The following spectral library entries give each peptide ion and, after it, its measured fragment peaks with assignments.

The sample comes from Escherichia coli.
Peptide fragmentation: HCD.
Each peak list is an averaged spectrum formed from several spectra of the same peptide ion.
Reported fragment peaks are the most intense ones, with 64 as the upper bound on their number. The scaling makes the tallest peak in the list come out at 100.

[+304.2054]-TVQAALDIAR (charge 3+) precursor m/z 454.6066
101.07;77 <imm. Q>
102.06;18
110.07;27
129.10;19
130.07;24
130.09;19
131.09;21
139.09;26
141.09;21
141.10;16
143.10;29
145.10;38
145.11;22
147.11;27
149.12;21
153.11;60
157.13;17
158.08;31
158.09;21 <y1-NH3+>
159.09;69
160.09;20
161.11;17
162.10;18
163.10;34
163.11;21
165.12;17
166.10;100
175.12;78 <y1+>
184.10;34
187.09;20
188.11;35
201.12;25
201.18;64
203.18;21
205.19;22
219.19;55
221.20;17
223.20;17
229.13;18 <y2-NH3+>
247.13;31
251.14;37
300.16;22 <internal ALD>
304.23;16
305.21;52 <intact tag>
323.22;17
351.23;32
359.24;61 <y3+>
362.23;18
388.25;95
404.28;76
406.26;78 <b1+>
418.30;46
451.32;43
474.27;51 <y4+>
487.32;23 <b2-H2O+>
505.33;59 <b2+>
547.34;58
587.35;43 <y5+>
623.36;28
633.38;27 <b3+>
658.39;37 <y6+>
704.42;15 <b4+>
729.43;45 <y7+>
840.46;16 <y8-NH3+>
Est. probability: 99%

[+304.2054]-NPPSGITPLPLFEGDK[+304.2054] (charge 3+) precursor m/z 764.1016
101.07;19
102.06;18 <imm. E>
104.05;23
110.07;77
127.09;18
136.08;39
139.09;25
141.09;18
141.10;24
143.10;30
143.11;12
145.10;41
145.11;19
147.11;33
149.12;23
155.08;18
157.10;17
159.09;28
161.11;16
163.10;25
163.11;25
165.12;18
166.10;43
175.12;42
183.15;82
199.11;17
201.18;95
203.18;28
205.19;31
207.13;13
211.15;54
219.19;78
221.20;21
223.20;31
226.12;12
227.10;15
259.09;28
288.21;12
305.21;40 <intact tag>
323.22;44
376.25;27
404.28;18
419.26;100 <b1+>
440.28;18
451.32;81 <y1+>
526.31;12
535.29;20
564.41;14
566.35;12 <y2+>
591.81;16
623.37;35 <y3+>
721.85;20
748.46;14
752.41;16 <y4+>
757.42;16 <b5+>
765.88;21
798.89;14
869.49;22
870.50;27 <b6+>
899.48;31 <y5+>
953.54;16 <b7-H2O+>
971.55;20 <b7+>
1109.62;17 <y7+>
1181.69;12 <b9+>
Est. probability: 99%

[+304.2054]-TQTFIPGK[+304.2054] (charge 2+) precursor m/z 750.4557
110.07;18
129.10;5
139.09;17
141.09;11
141.10;14
143.10;24
143.11;8
145.10;25
145.11;16
147.11;24
149.12;17
157.10;9
158.08;5
159.10;8
160.09;8
161.11;11
162.10;7
163.10;18
163.11;14
165.12;9
166.10;32
175.12;10
195.13;6
201.18;89
203.18;26
205.19;27
219.19;61
221.20;13
223.20;20
230.11;6
241.10;6
258.13;9
305.21;24 <intact tag>
323.22;12
362.23;12
387.21;6
388.25;20
404.28;15
406.26;19 <b1+>
418.30;6
451.32;28 <y1+>
458.31;14
508.34;8 <y2+>
516.31;5 <b2-H2O+>
534.32;18 <b2+>
541.34;5
591.34;5
604.39;6
605.39;100 <y3+>
617.36;13 <b3-H2O+>
635.37;19 <b3+>
718.48;10 <y4+>
738.41;6
741.95;5
754.44;13 <a4+>
764.43;14 <b4-H2O+>
782.44;42 <b4+>
830.42;8
867.53;9 <a5+>
895.52;36 <b5+>
966.59;5 <y6+>
1098.52;13
1195.70;20
1197.58;9
Est. probability: 99%